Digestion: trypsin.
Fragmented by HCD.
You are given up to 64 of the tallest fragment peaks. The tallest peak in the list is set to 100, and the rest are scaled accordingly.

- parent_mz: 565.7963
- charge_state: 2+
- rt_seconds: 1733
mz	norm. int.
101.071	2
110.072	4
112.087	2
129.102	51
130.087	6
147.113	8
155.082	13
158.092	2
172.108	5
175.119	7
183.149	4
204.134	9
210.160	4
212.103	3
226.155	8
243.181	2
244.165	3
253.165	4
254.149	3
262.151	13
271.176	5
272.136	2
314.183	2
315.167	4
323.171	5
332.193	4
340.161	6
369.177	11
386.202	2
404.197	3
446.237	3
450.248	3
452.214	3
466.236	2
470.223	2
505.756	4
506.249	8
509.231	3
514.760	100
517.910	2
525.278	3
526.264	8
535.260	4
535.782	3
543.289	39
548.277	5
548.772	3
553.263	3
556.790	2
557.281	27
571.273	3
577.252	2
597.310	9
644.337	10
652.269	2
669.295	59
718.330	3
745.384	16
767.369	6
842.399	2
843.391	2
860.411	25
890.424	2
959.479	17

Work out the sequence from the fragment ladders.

For the precursor at m/z 565.7963 in charge state 2+, the neutral mass is 1129.578 Da.

Beginning at water plus a proton (19.018), read the y ions from the C-terminus:
y1 147.113: +128.095 = K
y2 204.134: +57.021 = G
y3 332.193: +128.059 = Q
y4 446.237: +114.044 = N
y5 543.289: +97.052 = P
y6 644.337: +101.048 = T
y7 745.384: +101.047 = T
y8 860.411: +115.027 = D
y9 959.479: +99.068 = V
Spacing between the final y ion and MH+: 171.11 = K with the terminal +43.01

b ions: N-terminus first, starting mass one proton (1.007):
b1 172.108: +171.101 = K with the terminal +43.01
b2 271.176: +99.068 = V
b3 386.202: +115.026 = D

The peptide matched here is [+43.0058]-KVDTTPNQGK; its mass is calculated as 1129.573 Da.

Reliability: firm
Annotation:
101.071: Q immonium
129.102: y1-18
130.087: y1-17
147.113: y1
172.108: b1
204.134: y2
243.181: a2
253.165: b2-18
254.149: b2-17
271.176: b2
314.183: y3-18
315.167: y3-17
332.193: y3
340.161: internal-PNQ
369.177: b3-17
386.202: b3
446.237: y4
470.223: b4-17
526.264: y5-17
543.289: y5
556.790: p-18^2+
557.281: p-17^2+
571.273: b5-17
644.337: y6
745.384: y7
842.399: y8-18
843.391: y8-17
860.411: y8
959.479: y9